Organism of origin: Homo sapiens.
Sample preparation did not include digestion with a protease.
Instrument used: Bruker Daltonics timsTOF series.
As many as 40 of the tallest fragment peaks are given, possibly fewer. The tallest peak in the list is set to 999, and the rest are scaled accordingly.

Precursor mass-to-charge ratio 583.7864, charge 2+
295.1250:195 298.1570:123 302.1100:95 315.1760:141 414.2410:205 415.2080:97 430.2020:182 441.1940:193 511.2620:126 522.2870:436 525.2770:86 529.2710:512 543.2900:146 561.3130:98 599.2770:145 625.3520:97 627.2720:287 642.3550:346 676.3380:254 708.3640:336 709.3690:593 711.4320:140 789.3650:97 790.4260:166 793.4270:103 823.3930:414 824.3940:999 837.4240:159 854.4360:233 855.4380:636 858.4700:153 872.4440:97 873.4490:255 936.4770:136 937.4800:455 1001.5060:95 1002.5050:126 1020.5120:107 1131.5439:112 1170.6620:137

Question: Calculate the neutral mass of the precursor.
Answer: Applying (m/z − 1.00728) × 2 yields 1165.558 Da.

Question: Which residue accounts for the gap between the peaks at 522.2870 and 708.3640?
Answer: The gap amounts to 186.0770; the matching residue is tryptophan (W) at residue mass 186.0793.

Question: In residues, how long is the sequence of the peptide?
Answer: It contains 9 residues.

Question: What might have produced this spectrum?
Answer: ETIDWKVFE
Match probability: 0.99

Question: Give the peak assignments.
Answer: 529.2710 is internal DWKV, 522.2870 is y4+, 823.3930 is y6+, 708.3640 is y5+, 627.2720 is b5-H2O+, 854.4360 is b7-H2O+, 414.2410 is internal WKV, 295.1250 is y2+, 441.1940 is b4-H2O+, 430.2020 is internal DWK, 543.2900 is internal IDWK, 936.4770 is y7+, 561.3130 is internal WKVF, 872.4440 is b7+, 1001.5060 is b8-H2O+

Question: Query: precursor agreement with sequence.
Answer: The calculated m/z is 583.7900, so the error is -6.2 ppm.

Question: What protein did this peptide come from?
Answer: HLA class II histocompatibility antigen gamma chain (CD74, P04233), residues 174 to 182.